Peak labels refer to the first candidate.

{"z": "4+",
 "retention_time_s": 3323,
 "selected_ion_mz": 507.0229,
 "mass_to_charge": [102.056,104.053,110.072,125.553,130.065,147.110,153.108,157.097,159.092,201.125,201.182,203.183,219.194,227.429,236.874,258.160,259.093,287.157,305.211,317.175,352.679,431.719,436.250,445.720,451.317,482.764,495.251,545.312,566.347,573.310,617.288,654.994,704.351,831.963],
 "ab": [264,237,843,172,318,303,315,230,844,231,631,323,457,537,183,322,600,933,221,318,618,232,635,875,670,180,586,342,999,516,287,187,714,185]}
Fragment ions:
ion	m/z
imm(E)	102.06
imm(M)	104.05
imm(H)	110.07
imm(W)	159.09
b2(2+)	287.16
whole tag	305.21
b3(2+)	352.68
b1	436.25
b4(2+)	445.72
y1	451.32
b5(2+)	495.25
a2	545.31
y2	566.35
b2	573.31
b7(2+)	617.29
b3	704.35
Putative peptide: [iTRAQ8plex]-MHMWVEDILDK[iTRAQ8plex], probability 99%
Mods: an iTRAQ 8-plex tag on the N-terminus and an iTRAQ 8-plex tag on K11
Chemical formula: C77[13C]14H145N21[15N]2O24S2
Theoretical neutral mass: 2024.0685 Da
Share of listed intensity explained: 63%
Bonds covered: 8 of 10
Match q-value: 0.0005
Neutral mass: 2024.062 Da
Order not fixed by the main ion series: E6-D7

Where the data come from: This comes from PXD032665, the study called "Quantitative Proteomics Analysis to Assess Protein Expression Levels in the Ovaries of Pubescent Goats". Organism(s): Capra hircus. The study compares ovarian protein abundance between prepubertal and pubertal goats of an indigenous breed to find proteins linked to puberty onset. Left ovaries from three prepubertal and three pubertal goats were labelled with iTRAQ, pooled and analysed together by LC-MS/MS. The protein sample was treated with trypsin for digestion. Acquired on Q Exactive HF.